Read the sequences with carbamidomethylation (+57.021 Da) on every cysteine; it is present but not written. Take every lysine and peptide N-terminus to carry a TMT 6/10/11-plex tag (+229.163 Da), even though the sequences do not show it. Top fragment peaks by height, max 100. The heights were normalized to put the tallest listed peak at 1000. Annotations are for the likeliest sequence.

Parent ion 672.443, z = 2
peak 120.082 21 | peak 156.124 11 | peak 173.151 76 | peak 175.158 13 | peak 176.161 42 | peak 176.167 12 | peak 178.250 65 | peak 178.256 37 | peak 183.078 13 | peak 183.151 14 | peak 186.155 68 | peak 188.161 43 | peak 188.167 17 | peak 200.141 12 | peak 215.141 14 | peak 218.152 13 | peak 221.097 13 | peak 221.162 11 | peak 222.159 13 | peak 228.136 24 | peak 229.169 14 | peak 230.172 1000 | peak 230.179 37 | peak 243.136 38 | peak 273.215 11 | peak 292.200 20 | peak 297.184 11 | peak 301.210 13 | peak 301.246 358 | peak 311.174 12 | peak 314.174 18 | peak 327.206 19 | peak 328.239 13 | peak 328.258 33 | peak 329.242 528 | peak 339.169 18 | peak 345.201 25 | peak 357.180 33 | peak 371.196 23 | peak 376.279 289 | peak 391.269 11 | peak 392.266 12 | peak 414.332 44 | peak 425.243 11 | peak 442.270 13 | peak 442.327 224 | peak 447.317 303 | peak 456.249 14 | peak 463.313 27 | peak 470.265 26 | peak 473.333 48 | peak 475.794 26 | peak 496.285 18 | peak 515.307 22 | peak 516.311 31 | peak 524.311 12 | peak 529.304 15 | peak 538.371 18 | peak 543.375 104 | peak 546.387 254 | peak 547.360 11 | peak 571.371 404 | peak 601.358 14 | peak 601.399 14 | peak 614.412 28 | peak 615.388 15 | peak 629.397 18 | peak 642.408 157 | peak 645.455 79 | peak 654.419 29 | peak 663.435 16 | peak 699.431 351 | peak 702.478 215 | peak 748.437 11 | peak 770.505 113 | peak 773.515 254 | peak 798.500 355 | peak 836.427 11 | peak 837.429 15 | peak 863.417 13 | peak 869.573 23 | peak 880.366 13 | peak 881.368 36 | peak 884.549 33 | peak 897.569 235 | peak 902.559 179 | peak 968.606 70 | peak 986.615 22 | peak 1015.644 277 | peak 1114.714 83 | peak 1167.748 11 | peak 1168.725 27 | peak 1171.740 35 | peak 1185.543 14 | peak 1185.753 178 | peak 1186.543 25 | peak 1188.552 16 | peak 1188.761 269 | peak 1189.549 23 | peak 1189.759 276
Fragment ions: 215.141 = LE-CO internal, 228.136 = AGV internal, 230.172 = tag ion, 243.136 = LE internal, 301.246 = a1, 314.174 = LEA internal, 327.206 = AGVV internal, 329.242 = b1, 357.180 = EAGV internal, 371.196 = LEAG internal, 376.279 = y1, 414.332 = a2, 442.327 = b2, 447.317 = y2, 543.375 = a3, 546.387 = y3, 571.371 = b3, 614.412 = a4, 642.408 = b4, 645.455 = y4, 663.435 = precursor-H2O++, 699.431 = b5, 702.478 = y5, 770.505 = a6, 773.515 = y6, 798.500 = b6, 869.573 = a7, 884.549 = y7-H2O, 897.569 = b7, 902.559 = y7, 968.606 = b8, 1015.644 = y8
Call: VLEAGVVAK, 99%
Modifications: only the fixed ones
Elemental formula: C56[13C]8H112N12[15N]2O16
Monoisotopic mass: 1342.8590 Da
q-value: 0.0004
Protein's organism: Desulfitobacterium hafniense
Order taken from the database: none

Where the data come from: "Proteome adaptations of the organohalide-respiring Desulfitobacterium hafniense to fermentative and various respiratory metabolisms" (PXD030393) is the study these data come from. The sample under study is from Desulfitobacterium hafniense DCB-2. Experimental condition: strain: DCB-2; material: cells; extract: OFF-Gel peptide fraction; fraction: 06. Digested with trypsin. The mass spectrometer used was Orbitrap Fusion Lumos, with HCD as the fragmentation method.